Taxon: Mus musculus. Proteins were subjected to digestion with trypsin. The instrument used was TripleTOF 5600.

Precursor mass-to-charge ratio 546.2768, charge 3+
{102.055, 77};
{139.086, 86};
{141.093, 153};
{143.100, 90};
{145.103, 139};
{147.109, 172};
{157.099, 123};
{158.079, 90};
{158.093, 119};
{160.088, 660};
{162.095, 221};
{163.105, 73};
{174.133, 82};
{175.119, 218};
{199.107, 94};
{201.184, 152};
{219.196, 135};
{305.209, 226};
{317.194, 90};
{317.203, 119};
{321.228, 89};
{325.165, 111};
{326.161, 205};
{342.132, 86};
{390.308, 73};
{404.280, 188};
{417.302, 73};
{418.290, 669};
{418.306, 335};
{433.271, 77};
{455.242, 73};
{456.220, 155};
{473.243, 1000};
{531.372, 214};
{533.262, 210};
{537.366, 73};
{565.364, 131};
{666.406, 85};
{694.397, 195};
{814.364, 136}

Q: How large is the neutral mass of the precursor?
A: Evaluating 3 × (m/z − 1.00728) gives 1635.809 Da.

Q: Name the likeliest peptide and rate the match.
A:
#1 (itraq8)-LFEEPEDPSNR | secure, 99%

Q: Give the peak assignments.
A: {"imm(E)": 102.055, "y1-NH3": 158.093, "y1": 175.119, "whole tag": 305.209, "a1": 390.308, "b1": 418.290, "y4-H2O": 455.242, "y4-NH3": 456.220, "y4": 473.243, "a2": 537.366, "b2": 565.364, "a3": 666.406, "b3": 694.397, "y7": 814.364}